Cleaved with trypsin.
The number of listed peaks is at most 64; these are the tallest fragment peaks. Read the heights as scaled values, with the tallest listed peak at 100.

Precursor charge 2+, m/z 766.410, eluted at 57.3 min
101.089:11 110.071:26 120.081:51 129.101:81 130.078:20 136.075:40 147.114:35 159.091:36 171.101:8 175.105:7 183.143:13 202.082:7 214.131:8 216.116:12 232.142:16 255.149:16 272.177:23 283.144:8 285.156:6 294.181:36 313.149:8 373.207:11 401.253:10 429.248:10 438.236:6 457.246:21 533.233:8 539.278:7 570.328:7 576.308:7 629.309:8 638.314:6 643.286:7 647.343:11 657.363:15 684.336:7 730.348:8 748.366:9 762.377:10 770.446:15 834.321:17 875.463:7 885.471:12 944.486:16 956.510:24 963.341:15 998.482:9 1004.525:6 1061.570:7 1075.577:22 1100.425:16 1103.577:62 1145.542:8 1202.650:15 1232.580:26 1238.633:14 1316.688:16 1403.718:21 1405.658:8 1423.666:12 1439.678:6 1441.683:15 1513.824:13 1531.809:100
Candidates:
- KSNVFADLSLYFK, 0.99
Modified residues: none | Formula: C73H110N16O20 | Monoisotopic mass: 1530.8082 Da | Bond coverage: 12 of 12 | Precursor neutral mass: 1530.805 Da | Order taken from the database: none
Ion assignments: [(120.081, "Imm-F"), (129.101, "y1-H2O+"), (136.075, "Imm-Y"), (147.114, "y1+"), (202.082, "internal SN"), (294.181, "y2+"), (313.149, "b3-NH3+"), (401.253, "a4+"), (429.248, "b4+"), (438.236, "b8++"), (457.246, "y3+"), (570.328, "y4+"), (576.308, "b5+"), (647.343, "b6+"), (657.363, "y5+"), (762.377, "b7+"), (770.446, "y6+"), (875.463, "b8+"), (885.471, "y7+"), (944.486, "b9-H2O+"), (956.510, "y8+"), (1075.577, "b10+"), (1103.577, "y9+"), (1202.650, "y10+"), (1238.633, "b11+"), (1316.688, "y11+"), (1403.718, "y12+"), (1531.809, "precursor+")]